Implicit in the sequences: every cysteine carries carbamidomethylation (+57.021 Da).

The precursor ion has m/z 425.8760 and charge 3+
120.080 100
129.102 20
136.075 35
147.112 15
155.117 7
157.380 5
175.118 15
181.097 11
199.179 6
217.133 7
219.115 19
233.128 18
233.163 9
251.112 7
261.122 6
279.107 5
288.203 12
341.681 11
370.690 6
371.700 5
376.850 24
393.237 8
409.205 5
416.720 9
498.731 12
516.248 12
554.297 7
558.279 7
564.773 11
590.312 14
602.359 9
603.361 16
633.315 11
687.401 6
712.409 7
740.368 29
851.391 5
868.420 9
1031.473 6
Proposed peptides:
1. FPYQGEEHIR (99%)
Modifications: none; Mass error: +1.4 ppm; Bond coverage: 7 of 9; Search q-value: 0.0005; Source protein: UDP-N-acetylglucosamine--peptide N-acetylglucosaminyltransferase (ogt-1, O18158); Taxon: Caenorhabditis elegans; Observed mass: 1274.606 Da
Peak annotations: 175.118 [y1] | 288.203 [y2] | 554.297 [y4] | 740.368 [y6] | 370.690 [y6++] | 868.420 [y7] | 1031.473 [y8] | 516.248 [y8++] | 564.773 [y9++] | 376.850 [y9+++] | 851.391 [y7-NH3] | 217.133 [a2] | 233.128 [internal-PY-CO] | 261.122 [internal-PY] | 120.080 [imm F] | 136.075 [imm Y]

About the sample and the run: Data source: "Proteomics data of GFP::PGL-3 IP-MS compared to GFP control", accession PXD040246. Sample: Caenorhabditis elegans. Experimental condition: material: embryos; treatment: heat stress (26 °C); extract: GFP-Trap immunoprecipitation. For digestion, trypsin was used. Acquisition: HCD on Orbitrap Exploris 480.